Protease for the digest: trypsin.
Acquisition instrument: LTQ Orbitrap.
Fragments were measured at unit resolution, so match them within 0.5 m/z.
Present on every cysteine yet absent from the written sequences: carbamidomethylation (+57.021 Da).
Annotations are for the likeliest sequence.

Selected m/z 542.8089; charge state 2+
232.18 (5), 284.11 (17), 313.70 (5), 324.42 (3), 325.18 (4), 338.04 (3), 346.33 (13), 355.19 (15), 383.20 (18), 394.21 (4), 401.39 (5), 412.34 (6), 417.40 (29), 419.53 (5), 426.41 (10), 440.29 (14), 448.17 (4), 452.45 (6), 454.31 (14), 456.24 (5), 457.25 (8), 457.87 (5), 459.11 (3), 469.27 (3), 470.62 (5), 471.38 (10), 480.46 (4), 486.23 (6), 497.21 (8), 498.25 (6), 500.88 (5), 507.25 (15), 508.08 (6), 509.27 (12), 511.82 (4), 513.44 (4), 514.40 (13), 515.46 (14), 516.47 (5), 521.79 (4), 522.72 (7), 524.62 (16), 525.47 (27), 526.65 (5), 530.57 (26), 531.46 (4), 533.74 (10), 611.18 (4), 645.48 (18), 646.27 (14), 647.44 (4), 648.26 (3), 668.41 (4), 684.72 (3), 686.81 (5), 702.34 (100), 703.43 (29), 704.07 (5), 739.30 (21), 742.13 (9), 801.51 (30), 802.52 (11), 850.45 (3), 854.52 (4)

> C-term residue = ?
Arginine (R).

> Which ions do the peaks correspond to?
232.18: y2 +GR
346.33: y3 +N
417.40: y4 +A
530.57: y5 +L
645.48: y6 +D
702.34: y7 +G
801.51: y8 +V
284.11: b3 +LGL
383.20: b4 +V
440.29: b5 +G
668.41: b7 +DL
739.30: b8 +A
355.19: a4
533.74: precursor-H2O^2
531.46: y5+i
703.43: y7+i
802.52: y8+i

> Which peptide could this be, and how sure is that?
LGLVGDLANGR
Confidence in the match: high, 99%
Other candidates: none in contention

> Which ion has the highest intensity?
The signal at m/z 702.34 is annotated y7: the last 7 residues (GDLANGR), charge 1+.

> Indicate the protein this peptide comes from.
Aspartate carbamoyltransferase, chloroplastic (PYRB, Q9LD61), residues 211 to 221.

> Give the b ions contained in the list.
b3, b4, b5, b7 and b8.